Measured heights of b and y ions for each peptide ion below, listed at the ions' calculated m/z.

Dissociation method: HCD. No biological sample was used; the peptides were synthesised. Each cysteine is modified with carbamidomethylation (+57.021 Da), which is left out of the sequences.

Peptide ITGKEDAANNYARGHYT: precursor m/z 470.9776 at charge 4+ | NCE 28
{589.940, 999} y_16 3+
{556.257, 430} y_15 3+
{741.324, 140} y_13 2+
{283.129, 130} y_2
{537.250, 90} y_14 3+
{676.803, 80} y_12 2+
{215.139, 70} b_2
{548.252, 70} y_9 2+
{583.771, 70} y_10 2+
{619.289, 50} y_11 2+
{704.347, 50} y_6
{120.066, 20} y_1
{491.230, 20} y_8 2+
{533.594, 20} b_15 3+
{867.411, 20} y_7
{434.209, 10} y_7 2+
{633.310, 10} y_5
{715.362, 10} b_7
{805.371, 10} y_14 2+
{981.454, 10} y_8

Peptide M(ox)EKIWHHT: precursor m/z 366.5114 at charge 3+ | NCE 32
{257.124, 999} y_2
{120.066, 589} y_1
{394.183, 589} y_3
{704.344, 390} b_5
{580.263, 330} y_4
{347.177, 140} y_5 2+
{693.347, 130} y_5
{518.264, 90} b_4
{290.635, 70} y_4 2+
{411.224, 70} y_6 2+
{841.403, 60} b_6
{277.085, 50} b_2
{197.595, 40} y_3 2+
{405.180, 40} b_3

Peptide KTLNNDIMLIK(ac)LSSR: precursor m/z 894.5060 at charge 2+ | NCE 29
{989.581, 999} y_8
{632.373, 709} y_5
{1102.665, 599} y_9
{1445.778, 440} y_12
{462.267, 410} y_4
{858.541, 410} y_7
{1217.692, 400} y_10
{349.183, 320} y_3
{1558.862, 310} y_13
{686.347, 170} b_6
{745.457, 160} y_6
{1331.735, 150} y_11
{343.234, 120} b_3
{1156.639, 120} b_10
{799.431, 100} b_7

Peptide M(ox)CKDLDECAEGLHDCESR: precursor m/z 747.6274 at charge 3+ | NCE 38
{803.310, 999} y_6
{666.251, 859} y_5
{551.224, 719} y_4
{973.416, 649} y_8
{402.159, 639} y_6 2+
{262.151, 579} y_2
{1102.458, 350} y_9
{667.267, 260} y_11 2+
{1173.495, 250} y_10
{916.394, 230} y_7
{175.119, 200} y_1
{308.073, 180} b_2
{487.211, 180} y_8 2+
{967.404, 130} y_16 2+
{903.357, 120} y_15 2+
{587.251, 110} y_10 2+
{845.843, 70} y_14 2+
{391.194, 60} y_3
{779.306, 60} b_6
{789.301, 60} y_13 2+
{1333.526, 60} y_11
{436.168, 50} b_3
{534.693, 50} b_8 2+
{908.349, 50} b_7
{458.701, 40} y_7 2+

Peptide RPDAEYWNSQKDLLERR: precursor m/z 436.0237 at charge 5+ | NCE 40
{369.188, 999} b_3
{175.119, 749} y_1
{440.225, 410} b_4
{343.719, 300} y_5 2+
{254.161, 250} b_2
{629.847, 200} y_10 2+
{569.268, 180} b_5
{572.825, 180} y_9 2+
{331.220, 110} y_2
{573.347, 100} y_4
{401.233, 90} y_6 2+
{465.280, 90} y_7 2+
{166.114, 60} y_2 2+
{382.219, 50} y_9 3+
{529.309, 50} y_8 2+
{686.431, 50} y_5
{722.886, 50} y_11 2+
{287.177, 20} y_4 2+
{459.218, 20} b_11 3+
{460.263, 20} y_3
{801.458, 20} y_6

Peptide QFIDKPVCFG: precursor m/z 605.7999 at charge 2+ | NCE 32
{579.260, 999} y_5
{223.108, 889} y_2
{935.466, 889} y_8
{822.381, 859} y_7
{383.138, 689} y_3
{707.354, 539} y_6
{276.134, 400} b_2
{389.218, 140} b_3
{1082.534, 130} y_9
{468.236, 100} y_8 2+
{828.461, 100} b_7
{988.492, 50} b_8
{568.284, 40} b_9 2+

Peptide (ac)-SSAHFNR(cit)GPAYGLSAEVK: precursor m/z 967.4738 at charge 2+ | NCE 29
{1091.573, 999} y_11
{425.178, 829} b_4
{572.246, 460} b_5
{246.181, 370} y_2
{533.293, 290} y_5
{686.289, 290} b_6
{703.398, 270} y_7
{1034.552, 220} y_10
{147.113, 150} y_1
{866.462, 150} y_8
{446.261, 140} y_4
{900.396, 140} b_8
{375.224, 110} y_3
{1068.486, 110} b_10
{288.119, 100} b_3
{644.789, 90} b_12 2+
{843.374, 90} b_7
{1362.701, 90} y_13
{646.377, 60} y_6
{1509.770, 60} y_14
{616.278, 50} b_11 2+
{534.747, 40} b_10 2+
{1288.571, 40} b_12
{1401.655, 40} b_13
{701.331, 30} b_13 2+
{744.847, 30} b_14 2+
{1248.658, 30} y_12
{1688.766, 30} b_16
{217.082, 20} b_2
{499.228, 20} b_9 2+
{902.952, 20} y_17 2+
{997.449, 20} b_9
{894.421, 10} b_17 2+

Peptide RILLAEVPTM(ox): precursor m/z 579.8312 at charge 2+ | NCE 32
{795.509, 999} b_7
{696.440, 909} b_6
{364.154, 869} y_3
{166.053, 330} y_1
{267.101, 210} y_2
{993.609, 90} b_9
{567.398, 70} b_5
{463.222, 60} y_4
{496.361, 40} b_4